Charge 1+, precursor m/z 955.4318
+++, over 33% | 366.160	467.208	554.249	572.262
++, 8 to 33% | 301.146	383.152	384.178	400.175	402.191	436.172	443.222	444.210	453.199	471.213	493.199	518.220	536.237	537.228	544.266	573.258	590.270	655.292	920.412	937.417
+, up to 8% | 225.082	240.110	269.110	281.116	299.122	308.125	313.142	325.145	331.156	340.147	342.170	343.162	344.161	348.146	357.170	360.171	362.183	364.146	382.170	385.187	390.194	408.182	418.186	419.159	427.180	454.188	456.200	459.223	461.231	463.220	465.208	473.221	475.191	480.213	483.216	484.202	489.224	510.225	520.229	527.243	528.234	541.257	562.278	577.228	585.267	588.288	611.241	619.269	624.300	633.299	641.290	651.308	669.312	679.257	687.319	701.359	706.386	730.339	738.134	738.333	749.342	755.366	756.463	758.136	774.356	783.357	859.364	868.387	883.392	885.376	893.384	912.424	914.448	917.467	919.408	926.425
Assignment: ATQTSTPSY, 0.99
PTMs: none
Chemical formula: C40H62N10O17
Calculated monoisotopic mass: 954.4294 Da
Precursor mass error: -5.1 ppm
Bond coverage: 7 of 8
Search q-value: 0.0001
Neutral mass: 954.425 Da
Residues the ladder does not order: A1-T2
Ion assignments:
269.11	y2
301.15	b3
313.14	int(TQT-H2O)
331.16	int(TQT)
348.15	y3-H2O
366.16	y3
384.18	b4-H2O
385.19	b4-H2O iso1
402.19	b4
418.19	int(TQTS)
461.23	a5
467.21	y4
471.21	b5-H2O
489.22	b5
536.24	y5-H2O
554.25	y5
562.28	a6
572.26	b6-H2O
573.26	b6-NH3
590.27	b6
655.29	y6
669.31	b7-H2O
687.32	b7
774.36	b8
783.36	y7
937.42	p-H2O

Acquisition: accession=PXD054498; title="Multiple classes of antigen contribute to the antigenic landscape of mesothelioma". Species sampled: Homo sapiens. Sample conditions: material: pleural effusion cells; clinical group: epithelioid malignant pleural mesothelioma; extract: HLA class I peptides (W6/32 immunoprecipitation). No protease step here; the peptides were measured undigested. MS used: Bruker Daltonics timsTOF series.